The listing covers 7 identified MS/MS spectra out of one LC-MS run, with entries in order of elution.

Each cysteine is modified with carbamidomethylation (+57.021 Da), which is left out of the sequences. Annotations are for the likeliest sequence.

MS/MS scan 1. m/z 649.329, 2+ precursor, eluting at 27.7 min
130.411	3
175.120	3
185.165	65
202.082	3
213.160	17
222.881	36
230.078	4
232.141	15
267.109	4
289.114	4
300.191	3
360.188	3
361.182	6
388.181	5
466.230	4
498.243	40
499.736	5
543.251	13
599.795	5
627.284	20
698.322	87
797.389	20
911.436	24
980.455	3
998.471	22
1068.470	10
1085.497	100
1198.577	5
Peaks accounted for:
1085.497	y10
698.322	y6
185.165	a2
498.243	y4
911.436	y8
998.471	y9
797.389	y7
627.284	y5
213.160	b2
232.141	y2
543.251	y10^2
1068.470	y10-17
361.182	y3
499.736	y9^2
1198.577	y11
599.795	y11^2
388.181	internal SSNV
289.114	internal SSN
267.109	internal EH
175.120	y1
300.191	b3
980.455	y9-18
202.082	internal SN
Peptide: VLSSNVAEHEGR, 0.99
Theoretical neutral mass: 1296.6422 Da
Backbone bonds with an ion: 11 of 11
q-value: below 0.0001
Taxon: Cajanus cajan
Stretches of unproven order: none

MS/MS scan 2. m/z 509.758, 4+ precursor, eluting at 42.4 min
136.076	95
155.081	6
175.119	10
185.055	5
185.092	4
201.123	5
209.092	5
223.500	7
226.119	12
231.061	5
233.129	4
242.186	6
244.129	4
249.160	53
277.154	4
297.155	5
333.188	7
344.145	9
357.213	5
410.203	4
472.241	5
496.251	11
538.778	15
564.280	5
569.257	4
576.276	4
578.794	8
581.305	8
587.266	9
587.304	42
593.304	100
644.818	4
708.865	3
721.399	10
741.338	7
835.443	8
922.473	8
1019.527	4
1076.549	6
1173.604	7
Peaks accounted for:
593.304	y5
136.076	imm Y
249.160	a2
587.304	y11^2
538.778	y10^2
496.251	y4
721.399	y6
175.119	y1
344.145	internal IDD
835.443	y7
922.473	y8
578.794	y11-17^2
581.305	internal PGPSNK
333.188	y3
1173.604	y11
1076.549	y10
242.186	internal LK
155.081	internal PG
357.213	internal DLK
231.061	internal DD
297.155	y5^2
472.241	internal DDLK
1019.527	y9
244.129	internal KD
576.276	y5-17
185.092	internal PS
644.818	y12^2
277.154	b2
708.865	y13^2
Peptide: YIDDLKDPGPSNKPYSAR, 0.99
Theoretical neutral mass: 2035.0011 Da
Backbone bonds with an ion: 13 of 17
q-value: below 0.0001
Taxon: Cajanus cajan
Stretches of unproven order: Y1-I2, D3-L5, S16-A17

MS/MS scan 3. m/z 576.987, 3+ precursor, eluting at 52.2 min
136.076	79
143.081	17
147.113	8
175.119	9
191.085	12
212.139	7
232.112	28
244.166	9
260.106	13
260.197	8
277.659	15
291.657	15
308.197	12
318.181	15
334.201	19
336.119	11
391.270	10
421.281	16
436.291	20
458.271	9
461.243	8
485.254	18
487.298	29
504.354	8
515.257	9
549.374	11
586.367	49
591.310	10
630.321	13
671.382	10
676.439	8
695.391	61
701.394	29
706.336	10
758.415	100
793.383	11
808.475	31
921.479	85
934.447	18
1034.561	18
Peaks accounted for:
758.415	y7
921.479	y8
136.076	imm Y
695.391	b6
586.367	y5
808.475	b7
701.394	y6
487.298	y4
232.112	a2
436.291	internal KPPI
485.254	b4
1034.561	y9
421.281	internal PPII
291.657	b5^2
260.106	b2
308.197	internal PPI
336.119	internal YGD
671.382	y12^2
244.166	y2
147.113	y1
461.243	y8^2
Peptide: CVKPPIIYGDVSRPK, 0.99
Theoretical neutral mass: 1727.9393 Da
Backbone bonds with an ion: 12 of 14
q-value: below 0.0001
Stretches of unproven order: C1-V2, S12-R13

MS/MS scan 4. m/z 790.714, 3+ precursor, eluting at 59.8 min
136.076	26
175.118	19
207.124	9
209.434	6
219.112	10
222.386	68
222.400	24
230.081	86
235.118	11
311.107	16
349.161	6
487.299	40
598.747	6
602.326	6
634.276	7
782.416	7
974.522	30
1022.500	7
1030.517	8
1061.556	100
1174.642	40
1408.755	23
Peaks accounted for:
1061.556	y10
1174.642	y11
487.299	y4
974.522	y9
136.076	imm Y
1408.755	y13
175.118	y1
311.107	b2
235.118	internal PH
207.124	internal PH-28
1030.517	y19^2
598.747	b10^2
602.326	y5
349.161	internal PNH
Peptide: YM[Oxidation]PNHAMTPHISGTTIDAQLR, 0.90
Theoretical neutral mass: 2369.1256 Da
Backbone bonds with an ion: 8 of 20
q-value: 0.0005
Stretches of unproven order: Y1-M2, P3-T8, P9-H10, G13-I16, A18-L20

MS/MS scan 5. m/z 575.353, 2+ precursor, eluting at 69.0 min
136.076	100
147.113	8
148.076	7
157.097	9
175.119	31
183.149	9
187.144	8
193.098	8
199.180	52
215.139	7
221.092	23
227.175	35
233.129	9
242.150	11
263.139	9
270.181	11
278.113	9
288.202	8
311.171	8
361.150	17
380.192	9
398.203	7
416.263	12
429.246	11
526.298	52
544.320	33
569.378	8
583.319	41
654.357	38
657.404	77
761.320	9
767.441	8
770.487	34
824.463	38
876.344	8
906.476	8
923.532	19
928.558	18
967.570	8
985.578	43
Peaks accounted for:
526.298	y6
199.180	a2
985.578	b12-18
583.319	y7
654.357	y8
824.463	y10
227.175	b2
923.532	y11
928.558	b11-18
270.181	internal LVG
429.246	y5
242.150	internal GLA
157.097	internal VG
380.192	internal PPGAG
147.113	y1
767.441	y9
Peptide: LLVGLAGPPGAGK, 0.99
Theoretical neutral mass: 1148.6917 Da
Backbone bonds with an ion: 8 of 12
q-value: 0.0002
Taxon: Cajanus cajan
Stretches of unproven order: P9-G12
Looks chimeric with: YGGTILQQLR/2 at m/z 574.82, with y1 175.119, b2 221.092, b3 278.113, y2 288.202, y3 416.263, y4 544.320, y5 657.404, y6 770.487

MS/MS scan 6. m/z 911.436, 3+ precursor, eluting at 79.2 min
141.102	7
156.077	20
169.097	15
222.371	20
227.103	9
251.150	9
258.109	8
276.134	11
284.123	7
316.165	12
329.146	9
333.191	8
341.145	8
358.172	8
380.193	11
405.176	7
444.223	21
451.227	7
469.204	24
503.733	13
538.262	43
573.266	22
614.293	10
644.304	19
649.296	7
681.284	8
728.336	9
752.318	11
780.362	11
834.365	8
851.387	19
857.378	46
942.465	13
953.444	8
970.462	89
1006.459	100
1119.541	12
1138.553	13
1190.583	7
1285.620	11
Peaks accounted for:
1006.459	y9
970.462	b8
857.378	b7
538.262	y5
469.204	internal PENQ
573.266	internal PAFQE
444.223	internal PAFQ
156.077	y1
644.304	internal PAFQEA
169.097	internal PA
503.733	y9^2
942.465	a8
1138.553	b10
316.165	internal PAF
1119.541	y10
276.134	internal FQ
1285.620	b11
380.193	b3
780.362	y7
614.293	b5
251.150	b2
728.336	b6
329.146	internal QEA
227.103	internal PE
953.444	b8-17
341.145	internal PEN
258.109	internal QE
681.284	internal PENQPD
284.123	internal PDA
451.227	b4
649.296	y6-17
1190.583	y11
405.176	internal FQE
141.102	internal PA-28
Peptide: LHEAYNEIPAFQEALPENQPDAVH, 0.99
Theoretical neutral mass: 2731.2878 Da
Backbone bonds with an ion: 15 of 23
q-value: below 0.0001
Taxon: Cajanus cajan
Stretches of unproven order: L1-H2, P9-A10, Q12-E13, P16-E17, N18-Q19, P20-V23

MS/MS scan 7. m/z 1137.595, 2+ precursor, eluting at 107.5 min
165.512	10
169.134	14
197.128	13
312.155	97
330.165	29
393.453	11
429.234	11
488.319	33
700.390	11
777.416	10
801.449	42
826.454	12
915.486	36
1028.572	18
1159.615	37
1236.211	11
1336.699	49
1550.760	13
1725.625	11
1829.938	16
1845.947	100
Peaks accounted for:
1845.947	y16
312.155	b3-18
801.449	y7
1159.615	y10
915.486	y8
488.319	y4
330.165	b3
1028.572	y9
169.134	internal VP-28
1550.760	y13
197.128	internal VP
429.234	b4
Peptide: DTLVPVVNNYMINPTDLVTR, 0.90
Theoretical neutral mass: 2273.1726 Da
Backbone bonds with an ion: 8 of 19
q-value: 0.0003
Taxon: Cajanus cajan
Stretches of unproven order: D1-L3, P5-V7, N8-Y10, P14-D16, L17-R20

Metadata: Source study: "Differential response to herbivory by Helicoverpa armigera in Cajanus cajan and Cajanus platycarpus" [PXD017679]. The biological source of the sample is Cajanus cajan. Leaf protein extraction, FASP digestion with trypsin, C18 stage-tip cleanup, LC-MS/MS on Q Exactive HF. Digestion protease: trypsin. Source instrument: Q Exactive HF.